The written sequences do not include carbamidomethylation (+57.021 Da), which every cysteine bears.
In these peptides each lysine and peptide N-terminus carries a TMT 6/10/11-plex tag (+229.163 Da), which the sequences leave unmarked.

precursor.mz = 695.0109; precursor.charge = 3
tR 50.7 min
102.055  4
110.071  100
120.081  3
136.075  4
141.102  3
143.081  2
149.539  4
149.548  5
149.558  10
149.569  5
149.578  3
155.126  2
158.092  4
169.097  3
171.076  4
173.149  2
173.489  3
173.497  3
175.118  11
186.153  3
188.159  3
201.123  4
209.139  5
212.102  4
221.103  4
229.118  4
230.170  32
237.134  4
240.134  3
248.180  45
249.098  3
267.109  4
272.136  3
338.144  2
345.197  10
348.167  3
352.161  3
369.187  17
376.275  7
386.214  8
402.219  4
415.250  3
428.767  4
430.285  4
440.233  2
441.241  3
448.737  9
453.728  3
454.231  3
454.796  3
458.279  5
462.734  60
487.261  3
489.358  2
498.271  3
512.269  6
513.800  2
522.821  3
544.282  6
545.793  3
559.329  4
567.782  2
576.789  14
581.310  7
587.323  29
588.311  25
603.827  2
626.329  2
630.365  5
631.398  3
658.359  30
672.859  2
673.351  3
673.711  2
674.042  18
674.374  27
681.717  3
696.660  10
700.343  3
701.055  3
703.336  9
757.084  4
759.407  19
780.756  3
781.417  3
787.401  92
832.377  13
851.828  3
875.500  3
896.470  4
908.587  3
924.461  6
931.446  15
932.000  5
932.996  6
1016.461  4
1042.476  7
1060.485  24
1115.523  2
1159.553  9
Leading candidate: DLEAEHVEVEDTTPNR (0.99)
Elemental formula: C84[13C]4H140N23[15N]O34; Share of listed intensity explained: 67%; From protein: BolA-like protein 2 (BOLA2, A0A0B8RZQ8); Position in protein: 15-30; Observed mass: 2082.011 Da; Order taken from the database: P14-N15
Labelled peaks:
m/z 102.06: immonium E
m/z 110.07: immonium H
m/z 158.09: y1-NH3+
m/z 175.12: y1+
m/z 201.12: internal-VE-CO
m/z 209.14: internal-HV-CO
m/z 212.10: internal-PN
m/z 229.12: internal-VE
m/z 230.17: cleaved tag
m/z 237.13: internal-HV
m/z 249.10: internal-EH-H2O
m/z 267.11: internal-EH
m/z 272.14: y2-NH3+
m/z 338.14: internal-AEH
m/z 345.20: b1+
m/z 369.19: y3-NH3+
m/z 386.21: y3+
m/z 430.29: a2+
m/z 453.73: b6-H2O++
m/z 458.28: b2+
m/z 462.73: b6++
m/z 487.26: y4+
m/z 512.27: b7++
m/z 559.33: a3+
m/z 567.78: b8-H2O++
m/z 576.79: b8++
m/z 587.32: b3+
m/z 588.31: y5+
m/z 626.33: b9++
m/z 630.37: a4+
m/z 658.36: b4+
m/z 703.34: y6+
m/z 759.41: a5+
m/z 787.40: b5+
m/z 832.38: y7+
m/z 896.47: a6+
m/z 924.46: b6+
m/z 931.45: y8+
m/z 1042.48: y9-H2O+
m/z 1060.49: y9+
m/z 1159.55: y10+

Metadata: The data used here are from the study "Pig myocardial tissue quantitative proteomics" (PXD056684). Sample origin: Sus scrofa domesticus. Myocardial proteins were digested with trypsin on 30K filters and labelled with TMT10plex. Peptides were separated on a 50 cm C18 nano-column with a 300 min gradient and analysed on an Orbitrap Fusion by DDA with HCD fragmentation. Sample conditions: strain: Large White; material: myocardial tissue. Cleaved with trypsin. Spectra from Orbitrap Fusion, fragmentation method HCD.